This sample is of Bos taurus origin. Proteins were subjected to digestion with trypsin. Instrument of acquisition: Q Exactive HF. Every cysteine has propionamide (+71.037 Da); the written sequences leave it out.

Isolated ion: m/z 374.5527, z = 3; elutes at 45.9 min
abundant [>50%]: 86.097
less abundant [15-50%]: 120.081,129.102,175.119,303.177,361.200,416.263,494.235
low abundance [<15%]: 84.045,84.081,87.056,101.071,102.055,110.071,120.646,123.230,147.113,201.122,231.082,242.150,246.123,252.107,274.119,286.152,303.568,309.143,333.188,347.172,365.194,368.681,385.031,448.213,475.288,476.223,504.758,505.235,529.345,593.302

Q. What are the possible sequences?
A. HNLEVLIQR - high

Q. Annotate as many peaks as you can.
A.
* 86.10 = imm L/I
* 416.26 = y3
* 175.12 = y1
* 494.24 = b4
* 303.18 = y2
* 593.30 = b5
* 529.35 = y4
* 110.07 = imm H
* 476.22 = b4-H2O
* 252.11 = b2
* 102.06 = imm E
* 365.19 = b3
* 84.05 = imm E-H2O
* 286.15 = y2-NH3
* 87.06 = imm N
* 101.07 = imm Q
* 242.15 = int. IQ

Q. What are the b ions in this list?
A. b2, b3, b4 and b5.

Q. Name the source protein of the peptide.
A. BOLA-DQA1 protein (BOLA-DQA1, A6H6Y1), residues 94 to 102; number of other genes with the same peptide: 2.

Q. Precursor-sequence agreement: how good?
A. Against the calculated m/z of 374.5524, the error is +0.9 ppm.